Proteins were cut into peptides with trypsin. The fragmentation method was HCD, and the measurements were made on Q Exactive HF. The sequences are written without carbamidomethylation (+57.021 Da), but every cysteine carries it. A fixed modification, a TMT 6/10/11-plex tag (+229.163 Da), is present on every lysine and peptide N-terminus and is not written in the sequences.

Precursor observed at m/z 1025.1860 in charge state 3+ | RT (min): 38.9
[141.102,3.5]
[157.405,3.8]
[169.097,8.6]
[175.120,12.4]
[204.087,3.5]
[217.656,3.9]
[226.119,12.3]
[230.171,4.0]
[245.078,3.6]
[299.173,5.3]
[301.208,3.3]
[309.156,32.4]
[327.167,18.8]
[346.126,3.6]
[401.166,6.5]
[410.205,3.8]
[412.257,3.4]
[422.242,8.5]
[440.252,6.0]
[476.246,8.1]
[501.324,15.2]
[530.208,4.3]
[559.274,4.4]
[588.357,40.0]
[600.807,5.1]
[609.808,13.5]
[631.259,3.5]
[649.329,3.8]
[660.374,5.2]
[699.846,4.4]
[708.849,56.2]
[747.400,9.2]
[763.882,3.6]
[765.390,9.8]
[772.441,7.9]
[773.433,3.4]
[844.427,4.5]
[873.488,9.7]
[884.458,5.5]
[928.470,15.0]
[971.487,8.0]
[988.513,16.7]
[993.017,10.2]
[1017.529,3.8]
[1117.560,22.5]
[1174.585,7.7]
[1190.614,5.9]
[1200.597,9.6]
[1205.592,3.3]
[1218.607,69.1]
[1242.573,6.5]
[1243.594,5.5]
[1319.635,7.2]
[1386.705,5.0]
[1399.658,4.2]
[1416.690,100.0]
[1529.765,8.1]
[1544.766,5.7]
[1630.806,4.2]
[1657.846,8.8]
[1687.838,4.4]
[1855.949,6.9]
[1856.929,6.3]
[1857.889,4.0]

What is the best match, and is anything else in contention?
ATVSPSTDETPAGTLPGGSFSHSALSVDR [99%]

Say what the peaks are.
PA-CO internal 141.10; PA internal 169.10; y1 175.12; PAG internal 226.12; whole tag 230.17; DE internal 245.08; b1 301.21; TPAG internal 327.17; TDE internal 346.13; PSTD internal 401.17; PAGTL internal 440.25; y4 476.25; b3 501.32; PSTDE internal 530.21; b4 588.36; PSTDET internal 631.26; y6 660.37; y14-H2O++ 699.85; y14++ 708.85; y7 747.40; y15++ 765.39; b6 772.44; y17++ 844.43; b7 873.49; y8 884.46; y19++ 928.47; y9 971.49; b8 988.51; b9 1117.56; a10 1190.61; b10-H2O 1200.60; y11 1205.59; b10 1218.61; y25++ 1243.59; y13 1319.64; b12 1386.71; y14-NH3 1399.66; y14 1416.69; y15 1529.77; b14 1544.77; b15 1657.85; y17 1687.84

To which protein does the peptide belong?
Microtubule-associated protein 1A (Map1a, P34926), residues 1249 to 1277; the same sequence is also encoded elsewhere (other genes: 2).

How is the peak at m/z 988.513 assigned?
The peak at m/z 988.513 is b8: the first 8 residues (ATVSPSTD), charge 1+.